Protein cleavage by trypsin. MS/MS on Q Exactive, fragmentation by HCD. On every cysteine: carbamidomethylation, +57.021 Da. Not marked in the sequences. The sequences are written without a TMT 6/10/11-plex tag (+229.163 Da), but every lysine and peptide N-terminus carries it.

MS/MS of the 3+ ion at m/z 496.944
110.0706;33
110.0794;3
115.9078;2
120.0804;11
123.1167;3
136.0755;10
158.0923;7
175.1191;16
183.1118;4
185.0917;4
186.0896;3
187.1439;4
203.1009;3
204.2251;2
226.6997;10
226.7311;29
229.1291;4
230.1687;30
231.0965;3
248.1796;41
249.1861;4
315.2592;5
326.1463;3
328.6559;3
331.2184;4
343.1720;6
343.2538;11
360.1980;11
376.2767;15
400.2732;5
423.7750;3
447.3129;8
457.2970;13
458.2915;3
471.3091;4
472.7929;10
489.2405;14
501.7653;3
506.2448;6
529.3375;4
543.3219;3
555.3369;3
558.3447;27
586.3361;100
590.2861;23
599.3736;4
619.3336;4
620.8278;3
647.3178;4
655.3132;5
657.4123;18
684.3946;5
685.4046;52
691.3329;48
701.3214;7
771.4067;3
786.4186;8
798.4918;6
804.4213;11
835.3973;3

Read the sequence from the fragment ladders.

Precursor record: m/z 496.944 | charge 3+ | neutral mass 1487.810 Da.

With water plus a proton (19.018) as the starting point, the y ladder from the C-terminus reads:
y1 175.1191: +156.1013 = R
y3 360.1980: +185.0789 = a gap, perhaps A + N, or G + Q
y4 489.2405: +129.0425 = E
y5 590.2861: +101.0456 = T
y6 691.3329: +101.0468 = T
y7 804.4213: +113.0884 = L/I
From: last y ion; to: whole peptide (MH+); difference: 684.40 = a gap that this step does not resolve

The b ions, taken from the N-terminus, build up from a proton (1.007):
b1 343.2538: +342.2465 = L/I with the terminal +229.16
b2 400.2732: +57.0194 = G
b3 457.2970: +57.0238 = G
b4 586.3361: +129.0391 = E
b5 685.4046: +99.0685 = V
b6 798.4918: +113.0872 = L/I

So far the sequence reads LGGEVLTTE<gap 185.0789>R, with masses in place of the unread parts. L = Leu or Ile.

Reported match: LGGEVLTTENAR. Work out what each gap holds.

185.0789 = NA (calculated 185.080)
The whole peptide comes to 1487.815 Da, against 1487.810 measured.

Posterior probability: 99%
Assigned peaks: b(4) (586.3361), b(5) (685.4046), y(6) (691.3329), intact tag (230.1687), a(4) (558.3447), y(5) (590.2861), a(5) (657.4123), y(1) (175.1191), y(4) (489.2405), b(3) (457.2970), b(1) (343.2538), y(3) (360.1980), y(7) (804.4213), y(7)-H2O (786.4186), y(1)-NH3 (158.0923), b(6) (798.4918), y(3)-NH3 (343.1720), a(1) (315.2592), b(2) (400.2732), int. TT-H2O (185.0917), y(2)-NH3 (229.1291), int. TT (203.1009), int. TE (231.0965), int. NA (186.0896)